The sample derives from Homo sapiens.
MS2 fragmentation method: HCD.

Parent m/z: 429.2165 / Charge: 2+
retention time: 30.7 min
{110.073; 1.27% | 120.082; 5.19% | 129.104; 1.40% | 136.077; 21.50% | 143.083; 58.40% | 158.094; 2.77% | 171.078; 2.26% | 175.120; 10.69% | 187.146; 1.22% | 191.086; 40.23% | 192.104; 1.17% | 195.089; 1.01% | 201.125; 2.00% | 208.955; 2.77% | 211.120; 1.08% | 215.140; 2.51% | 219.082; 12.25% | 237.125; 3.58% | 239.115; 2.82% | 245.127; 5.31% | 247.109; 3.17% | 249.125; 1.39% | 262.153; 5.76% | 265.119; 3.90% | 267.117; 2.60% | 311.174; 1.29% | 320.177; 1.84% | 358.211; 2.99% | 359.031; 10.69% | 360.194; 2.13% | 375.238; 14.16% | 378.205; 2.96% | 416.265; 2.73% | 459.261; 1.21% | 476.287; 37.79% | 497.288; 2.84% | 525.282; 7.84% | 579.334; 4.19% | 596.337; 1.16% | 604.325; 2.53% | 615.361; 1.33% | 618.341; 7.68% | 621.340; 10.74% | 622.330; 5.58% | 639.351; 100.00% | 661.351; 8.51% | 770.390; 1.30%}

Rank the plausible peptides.
SMYTLSR, probability 99%

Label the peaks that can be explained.
ion	m/z
y1	175.120
y2	262.153
y3	375.238
y4	476.287
y5	639.351
y5²⁺	320.177
y6	770.390
b2	219.082
y1-NH3	158.094
y2-NH3	245.127
y3-NH3	358.211
y4-NH3	459.261
y5-H2O	621.340
y5-NH3	622.330
y5-H2O²⁺	311.174
a2	191.086
internal TL-CO	187.146
internal LS	201.125
internal TL	215.140
internal YT-CO	237.125
internal YT-H2O	247.109
internal YT	265.119
internal YTL-H2O	360.194
internal YTL	378.205
imm Y	136.077

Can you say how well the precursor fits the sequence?
Using the theoretical m/z of 429.2129, one obtains an error of +8.3 ppm.

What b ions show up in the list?
b2.

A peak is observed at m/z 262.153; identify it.
It is y2 at m/z 262.153: the last 2 residues (SR), charge 1+.